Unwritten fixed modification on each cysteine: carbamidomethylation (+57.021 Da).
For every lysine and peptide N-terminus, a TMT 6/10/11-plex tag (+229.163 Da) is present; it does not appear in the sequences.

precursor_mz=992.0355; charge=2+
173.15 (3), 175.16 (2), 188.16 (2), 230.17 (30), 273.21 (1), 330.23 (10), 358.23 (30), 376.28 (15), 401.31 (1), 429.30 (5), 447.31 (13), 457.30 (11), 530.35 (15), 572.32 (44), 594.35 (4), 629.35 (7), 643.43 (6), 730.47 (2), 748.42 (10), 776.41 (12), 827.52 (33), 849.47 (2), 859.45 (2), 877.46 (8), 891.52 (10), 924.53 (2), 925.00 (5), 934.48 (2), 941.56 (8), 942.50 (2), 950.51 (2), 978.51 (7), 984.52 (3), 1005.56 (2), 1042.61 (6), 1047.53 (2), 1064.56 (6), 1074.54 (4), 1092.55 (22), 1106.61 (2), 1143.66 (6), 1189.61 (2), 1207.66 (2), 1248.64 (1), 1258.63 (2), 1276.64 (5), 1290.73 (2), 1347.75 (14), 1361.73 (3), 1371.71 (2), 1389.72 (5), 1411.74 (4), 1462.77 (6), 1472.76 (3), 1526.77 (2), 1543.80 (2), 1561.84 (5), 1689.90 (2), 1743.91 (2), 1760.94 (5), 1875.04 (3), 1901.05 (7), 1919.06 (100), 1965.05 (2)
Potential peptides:
  QVDGFTTNPSLM[Oxidation]AK | confident
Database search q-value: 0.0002
Order taken from the database: none
Interpreted peaks: 376.28 = y1, 447.31 = y2, 594.35 = y3, 891.52 = y6, 1005.56 = y7, 1106.61 = y8, 1207.66 = y9, 1411.74 = y11, 1526.77 = y12, 358.23 = b1, 457.30 = b2, 572.32 = b3, 629.35 = b4, 776.41 = b5, 877.46 = b6, 978.51 = b7, 1092.55 = b8, 1189.61 = b9, 1276.64 = b10, 1389.72 = b11, 530.35 = y3-64, 643.43 = y4-64, 730.47 = y5-64, 827.52 = y6-64, 941.56 = y7-64, 1042.61 = y8-64, 1143.66 = y9-64, 1290.73 = y10-64, 1347.75 = y11-64, 1462.77 = y12-64, 1561.84 = y13-64, 859.45 = b6-18, 1074.54 = b8-18, 1258.63 = b10-18, 1371.71 = b11-18, 1472.76 = b12-64, 1543.80 = b13-64, 330.23 = a1, 429.30 = a2, 748.42 = a5, 849.47 = a6, 950.51 = a7, 1064.56 = a8, 1248.64 = a10, 1361.73 = a11, 230.17 = intact tag

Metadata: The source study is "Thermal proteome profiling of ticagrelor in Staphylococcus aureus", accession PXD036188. Sample organism: Staphylococcus aureus. Sample details: tmt mix: ticagrelor doses and temperatures (2D thermal proteome profiling). The protease used was trypsin. The spectra were recorded on Q Exactive.